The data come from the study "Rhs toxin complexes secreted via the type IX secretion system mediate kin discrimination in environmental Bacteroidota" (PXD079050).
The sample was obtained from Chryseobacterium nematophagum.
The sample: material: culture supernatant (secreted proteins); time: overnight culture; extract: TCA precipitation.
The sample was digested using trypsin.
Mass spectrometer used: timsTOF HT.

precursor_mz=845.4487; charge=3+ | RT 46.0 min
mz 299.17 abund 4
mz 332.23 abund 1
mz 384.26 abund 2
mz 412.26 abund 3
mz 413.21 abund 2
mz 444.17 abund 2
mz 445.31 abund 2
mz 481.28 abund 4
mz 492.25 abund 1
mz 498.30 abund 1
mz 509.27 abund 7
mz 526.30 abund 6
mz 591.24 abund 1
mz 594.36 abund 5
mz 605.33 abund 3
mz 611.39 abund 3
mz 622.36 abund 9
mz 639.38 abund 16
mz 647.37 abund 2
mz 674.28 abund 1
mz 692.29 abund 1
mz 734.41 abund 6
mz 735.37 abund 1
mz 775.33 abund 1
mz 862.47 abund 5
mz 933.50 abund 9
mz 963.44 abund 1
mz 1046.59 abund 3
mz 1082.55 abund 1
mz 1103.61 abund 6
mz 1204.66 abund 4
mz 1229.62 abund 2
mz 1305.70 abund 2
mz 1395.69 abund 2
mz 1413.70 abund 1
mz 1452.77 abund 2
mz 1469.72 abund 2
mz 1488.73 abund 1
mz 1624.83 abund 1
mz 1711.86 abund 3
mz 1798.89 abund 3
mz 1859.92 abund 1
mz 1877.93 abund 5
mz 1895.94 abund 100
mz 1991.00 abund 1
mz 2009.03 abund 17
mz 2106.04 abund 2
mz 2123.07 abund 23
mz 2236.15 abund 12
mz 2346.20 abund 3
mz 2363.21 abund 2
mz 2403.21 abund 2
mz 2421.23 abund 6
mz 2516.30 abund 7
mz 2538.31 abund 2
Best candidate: IGQLNLPSSGDFTTGLAQSSDIGKK
How sure: secure, 99%
Modified residues: none
Formula: C109H180N30O39
Calculated monoisotopic mass: 2533.3024 Da
Error: +8.6 ppm
Share of listed intensity explained: 88%
Bond coverage: 19 of 24
From protein: Periplasmic beta-glucosidase (bglX, A0A3M7L6Z4)
Protein positions: 55-79
Organism: Chryseobacterium nematophagum
Neutral mass: 2533.324 Da
Fragment assignments:
1895.94,y19
2123.07,y21
2009.03,y20
639.38,b6
2236.15,y22
622.36,b6-NH3
933.50,y9
509.27,b5-NH3
734.41,y7
526.30,b5
1103.61,y11
2421.23,y24
862.47,y8
1877.93,y19-H2O
1204.66,y12
299.17,b3
1798.89,y18
412.26,b4
611.39,a6
1711.86,y17
2346.20,y23-H2O
1046.59,y10
647.37,y6
1305.70,y13
445.31,y4
444.17,int(PSSGD)
384.26,a4
1452.77,y14
2403.21,y24-H2O
2106.04,y21-NH3
413.21,int(GQLN)
1229.62,b12
1624.83,y16
1413.70,b14-H2O
1082.55,b11
498.30,a5
1488.73,b15
332.23,y3
591.24,int(PSSGDF)
1991.00,y20-H2O